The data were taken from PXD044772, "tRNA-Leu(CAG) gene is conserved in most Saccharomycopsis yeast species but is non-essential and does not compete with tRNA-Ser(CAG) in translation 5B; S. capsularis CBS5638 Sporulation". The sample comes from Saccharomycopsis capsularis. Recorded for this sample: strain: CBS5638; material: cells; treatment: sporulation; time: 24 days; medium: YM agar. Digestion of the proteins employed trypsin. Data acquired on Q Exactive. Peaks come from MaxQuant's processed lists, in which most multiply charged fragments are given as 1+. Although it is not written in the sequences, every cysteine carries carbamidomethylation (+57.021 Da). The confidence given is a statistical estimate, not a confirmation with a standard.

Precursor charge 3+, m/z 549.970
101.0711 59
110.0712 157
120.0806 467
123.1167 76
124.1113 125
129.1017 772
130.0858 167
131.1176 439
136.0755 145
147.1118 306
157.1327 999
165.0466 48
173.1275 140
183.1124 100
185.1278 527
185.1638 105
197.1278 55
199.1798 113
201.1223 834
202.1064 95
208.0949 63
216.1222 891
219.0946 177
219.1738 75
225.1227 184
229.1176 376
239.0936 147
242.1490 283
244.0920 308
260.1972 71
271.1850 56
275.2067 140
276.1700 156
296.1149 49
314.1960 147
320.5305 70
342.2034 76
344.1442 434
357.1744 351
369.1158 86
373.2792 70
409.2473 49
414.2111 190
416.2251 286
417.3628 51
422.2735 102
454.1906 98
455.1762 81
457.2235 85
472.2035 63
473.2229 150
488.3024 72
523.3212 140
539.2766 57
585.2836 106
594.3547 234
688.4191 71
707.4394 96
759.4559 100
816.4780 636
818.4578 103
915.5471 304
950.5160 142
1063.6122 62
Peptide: LQDLDIDQLATFKK [99%]
Order not fixed by the main ion series: L1-Q2, L4-D5, D7-Q8
Fragment assignments:
- 147.1118: y1
- 275.2067: y2
- 422.2735: y3
- 523.3212: y4
- 594.3547: y5
- 707.4394: y6
- 950.5160: y8
- 1063.6122: y9
- 242.1490: b2
- 357.1744: b3
- 585.2836: b5
- 129.1017: y1-H2O
- 130.0858: y1-NH3
- 409.2473: y7-H2O++
- 225.1227: b2-NH3
- 344.1442: int. DLD
- 457.2235: int. DLDI
- 472.2035: int. QDLD
- 101.0711: imm. Q
- 120.0806: imm. F